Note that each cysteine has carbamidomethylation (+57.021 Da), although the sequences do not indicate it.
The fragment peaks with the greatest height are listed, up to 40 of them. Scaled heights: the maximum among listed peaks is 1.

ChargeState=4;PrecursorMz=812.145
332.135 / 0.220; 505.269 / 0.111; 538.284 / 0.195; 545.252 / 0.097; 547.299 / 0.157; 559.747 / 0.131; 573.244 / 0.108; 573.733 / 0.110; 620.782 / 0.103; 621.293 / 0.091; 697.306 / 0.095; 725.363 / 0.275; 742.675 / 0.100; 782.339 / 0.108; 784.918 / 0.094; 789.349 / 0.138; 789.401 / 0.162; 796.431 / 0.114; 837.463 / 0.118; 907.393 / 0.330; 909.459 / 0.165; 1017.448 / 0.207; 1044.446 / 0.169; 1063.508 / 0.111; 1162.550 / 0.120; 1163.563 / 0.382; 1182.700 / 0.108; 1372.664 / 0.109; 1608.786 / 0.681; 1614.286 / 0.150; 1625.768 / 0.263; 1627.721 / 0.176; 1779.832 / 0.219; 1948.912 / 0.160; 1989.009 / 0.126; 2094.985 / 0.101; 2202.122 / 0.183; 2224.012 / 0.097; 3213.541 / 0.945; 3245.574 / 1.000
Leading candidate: RCEAFGWHTIIVDGHSVEELCKAFGQAK
Certainty: 90%
Modified residues: only the fixed ones; Bonds covered: 7 of 27; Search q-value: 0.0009; Protein match: Transketolase (Tkt, P40142); Species: Mus musculus; Order taken from the database: R1-W7, I10-H15, S16-E18, C21-K28
Peak assignments: 909.459 (y8), 2202.122 (y20), 907.393 (b7), 1044.446 (b8), 573.244 (b9++), 1779.832 (b15), 2094.985 (b18), 2224.012 (b19), 725.363 (y13-NH3++), 620.782 (b10-H2O++), 1625.768 (b14-NH3), 1948.912 (b17-NH3), 3245.574 (precursor)

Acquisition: The sample was taken from Mus musculus. The sample: material: sperm from caudal epididymis; time: 8 weeks old; multiplexed genotypes: Tmem232 knockout and wild type. Protein cleavage by trypsin. Instrument: timsTOF Pro. Peaks come from MaxQuant's processed lists, in which most multiply charged fragments are given as 1+.